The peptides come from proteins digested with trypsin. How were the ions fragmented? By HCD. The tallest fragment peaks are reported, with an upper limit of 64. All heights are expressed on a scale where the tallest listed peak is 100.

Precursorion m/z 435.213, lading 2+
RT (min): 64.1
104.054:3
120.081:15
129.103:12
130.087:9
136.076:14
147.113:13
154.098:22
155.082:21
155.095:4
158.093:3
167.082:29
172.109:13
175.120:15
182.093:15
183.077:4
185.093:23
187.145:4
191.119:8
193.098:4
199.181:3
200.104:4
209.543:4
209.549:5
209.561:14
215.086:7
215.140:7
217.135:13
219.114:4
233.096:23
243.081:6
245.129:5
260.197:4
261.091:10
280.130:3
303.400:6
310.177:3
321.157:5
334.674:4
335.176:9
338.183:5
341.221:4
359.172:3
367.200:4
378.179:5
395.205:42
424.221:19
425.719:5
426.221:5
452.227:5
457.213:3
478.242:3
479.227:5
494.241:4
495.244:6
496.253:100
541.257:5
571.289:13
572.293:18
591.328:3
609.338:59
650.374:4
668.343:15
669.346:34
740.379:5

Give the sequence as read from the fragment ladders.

For the precursor at m/z 435.213 in charge state 2+, the neutral mass is 868.411 Da.

y series read C-terminus first; origin at water plus a proton (19.018):
y1 175.120: +156.102 = R
y2 338.183: +163.063 = Y
y3 395.205: +57.022 = G
y4 496.253: +101.048 = T
y5 609.338: +113.085 = L/I
y6 740.379: +131.041 = M
Final y -> MH+: 129.04 = E

This spectrum was matched to EMITGYR, which has a computed mass of 868.411 Da. Caveat: nothing in these steps tells L from I.

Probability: 99%
What each peak is: imm. M (104.054), imm. Y (136.076), y1-NH3 (158.093), y1 (175.120), IT-CO internal (187.145), IT internal (215.140), a2 (233.096), b2-H2O (243.081), b2 (261.091), y2-NH3 (321.157), y2 (338.183), y3-NH3 (378.179), y3 (395.205), b4-H2O (457.213), y4-H2O (478.242), y4-NH3 (479.227), y4 (496.253), y5-H2O (591.328), y5 (609.338), y6 (740.379)